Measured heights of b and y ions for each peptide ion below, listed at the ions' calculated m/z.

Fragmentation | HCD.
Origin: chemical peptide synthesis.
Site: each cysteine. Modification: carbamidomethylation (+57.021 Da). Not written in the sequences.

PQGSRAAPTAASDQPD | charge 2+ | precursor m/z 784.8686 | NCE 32
134.045 [400] <y1>
226.119 [500] <b2>
231.098 [9999] <y2>
469.246 [1300] <b10(2+)>
504.765 [1500] <b11(2+)>
548.281 [500] <b12(2+)>
597.310 [400] <b6>
605.794 [2600] <b13(2+)>
668.347 [1899] <b7>
669.823 [1400] <b14(2+)>
866.448 [500] <b9>
901.390 [400] <y9>
937.485 [800] <b10>
1008.522 [1400] <b11>
1095.554 [1200] <b12>
1210.581 [4899] <b13>
1338.640 [5097] <b14>

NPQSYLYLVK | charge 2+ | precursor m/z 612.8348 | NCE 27
147.113 [1800] <y1>
212.103 [700] <b2>
246.181 [1300] <y2>
340.162 [1100] <b3>
359.265 [1200] <y3>
427.194 [300] <b4>
507.287 [400] <y8(2+)>
522.329 [1999] <y4>
555.813 [9999] <y9(2+)>
635.413 [1800] <y5>
703.341 [300] <b6>
798.476 [1300] <y6>
866.404 [300] <b7>
885.508 [3798] <y7>
979.488 [200] <b8>
1013.567 [1300] <y8>
1110.619 [100] <y9>

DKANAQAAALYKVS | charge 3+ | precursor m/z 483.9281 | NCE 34
106.050 [7997] <y1>
205.118 [1100] <y2>
244.129 [3100] <b2>
250.627 [1999] <b5(2+)>
305.184 [2400] <y5(2+)>
314.656 [6601] <b6(2+)>
315.166 [2800] <b3>
333.213 [7797] <y3>
340.703 [500] <y6(2+)>
350.175 [5600] <b7(2+)>
385.693 [1200] <b8(2+)>
421.212 [300] <b9(2+)>
429.209 [3601] <b4>
496.277 [9999] <y4>
500.246 [4499] <b5>
609.361 [4099] <y5>
623.333 [700] <b12(2+)>
628.305 [5497] <b6>
672.867 [300] <b13(2+)>
680.398 [5097] <y6>
699.342 [6401] <b7>
751.435 [1700] <y7>
770.379 [2400] <b8>
822.472 [1100] <y8>
841.416 [1700] <b9>
954.500 [400] <b10>

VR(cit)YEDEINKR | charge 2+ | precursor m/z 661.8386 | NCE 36
175.119 [1800] <y1>
257.161 [1700] <b2>
303.214 [500] <y2>
387.709 [400] <y6(2+)>
417.257 [1000] <y3>
420.224 [100] <b3>
452.230 [500] <y7(2+)>
530.341 [1400] <y4>
533.762 [2400] <y8(2+)>
659.383 [3000] <y5>
774.410 [3601] <y6>
903.453 [3899] <y7>
1066.516 [9999] <y8>

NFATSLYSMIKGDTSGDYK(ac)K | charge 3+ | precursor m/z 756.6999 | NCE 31
147.113 [5497] <y1>
262.119 [6801] <b2>
317.218 [3601] <y2>
333.156 [5000] <b3>
480.282 [1400] <y3>
570.780 [1000] <y10(2+)>
736.359 [2700] <y13(2+)>
739.362 [1100] <y6>
817.890 [5297] <y14(2+)>
840.410 [3100] <y7>
874.432 [2700] <y15(2+)>
917.948 [4699] <y16(2+)>
968.472 [5097] <y17(2+)>
1003.991 [9198] <y18(2+)>
1012.458 [9999] <y9>
1140.553 [5097] <y10>
1253.637 [1200] <y11>
1471.710 [2700] <y13>

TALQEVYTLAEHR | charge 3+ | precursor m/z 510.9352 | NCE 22
173.092 [6201] <b2>
175.119 [200] <y1>
256.632 [200] <y4(2+)>
286.176 [1000] <b3>
312.178 [400] <y2>
313.174 [400] <y5(2+)>
363.698 [400] <y6(2+)>
414.235 [300] <b4>
441.220 [500] <y3>
445.230 [600] <y7(2+)>
494.764 [600] <y8(2+)>
512.258 [1300] <y4>
543.277 [200] <b5>
559.285 [2199] <y9(2+)>
623.315 [3701] <y10(2+)>
625.342 [500] <y5>
642.346 [300] <b6>
679.857 [9999] <y11(2+)>
715.375 [1200] <y12(2+)>
726.389 [500] <y6>
805.409 [100] <b7>
889.453 [500] <y7>
988.521 [100] <y8>
1117.564 [200] <y9>